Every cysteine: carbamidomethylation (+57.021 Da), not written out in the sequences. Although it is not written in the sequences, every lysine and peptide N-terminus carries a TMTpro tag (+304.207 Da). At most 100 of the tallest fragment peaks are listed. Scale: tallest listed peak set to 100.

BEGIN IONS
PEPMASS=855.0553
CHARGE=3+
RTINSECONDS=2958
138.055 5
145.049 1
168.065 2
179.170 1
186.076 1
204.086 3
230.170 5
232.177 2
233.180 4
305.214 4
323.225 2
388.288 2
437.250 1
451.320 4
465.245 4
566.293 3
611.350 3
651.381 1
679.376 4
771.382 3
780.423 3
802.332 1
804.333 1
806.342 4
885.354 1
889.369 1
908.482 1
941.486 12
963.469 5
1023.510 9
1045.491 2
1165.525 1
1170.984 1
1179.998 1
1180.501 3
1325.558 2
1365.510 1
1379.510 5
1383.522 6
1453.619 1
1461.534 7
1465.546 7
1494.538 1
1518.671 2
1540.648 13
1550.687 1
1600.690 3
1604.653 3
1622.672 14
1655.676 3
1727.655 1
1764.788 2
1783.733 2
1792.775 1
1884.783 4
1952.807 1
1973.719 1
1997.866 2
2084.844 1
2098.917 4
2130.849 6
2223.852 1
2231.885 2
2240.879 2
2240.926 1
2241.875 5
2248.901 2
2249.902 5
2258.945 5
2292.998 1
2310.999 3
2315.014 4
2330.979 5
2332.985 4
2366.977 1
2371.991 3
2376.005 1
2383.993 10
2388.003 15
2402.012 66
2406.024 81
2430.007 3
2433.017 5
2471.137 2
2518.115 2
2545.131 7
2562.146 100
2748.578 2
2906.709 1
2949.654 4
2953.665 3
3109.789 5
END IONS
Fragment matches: 305.214 [whole tag]; 437.250 [a1]; 451.320 [y1]; 465.245 [b1]; 566.293 [b2]; 611.350 [y2]; 651.381 [a3]; 679.376 [b3]; 771.382 [y3]; 780.423 [b4]; 908.482 [b5]; 941.486 [y5]; 1023.510 [b6]; 1165.525 [y7]; 1325.558 [y8]; 1453.619 [y9]; 1540.648 [y10]; 1604.653 [b11-H2O]; 1622.672 [b11]; 1655.676 [y11]; 1764.788 [a13]; 1783.733 [y12]; 1792.775 [b13]; 1884.783 [y13]; 1952.807 [b14]; 1997.866 [y14]; 2098.917 [y15]
Likeliest peptide: CTLTQDSQCSDGLCCK and a sodium ion in place of a proton (+21.982 Da), position not fixed by the fragments
ID confidence: 0.90
Observed mass: 2562.144 Da

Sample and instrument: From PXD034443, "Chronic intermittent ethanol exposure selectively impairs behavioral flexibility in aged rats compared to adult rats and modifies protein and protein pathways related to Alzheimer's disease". Sample: Rattus norvegicus. Sample details: material: hippocampus; time: aged (70 weeks old at start); tmt mix: ethanol gavage and water gavage rats; fraction: 21. Digestion: trypsin. Note that the instrument was Q Exactive HF.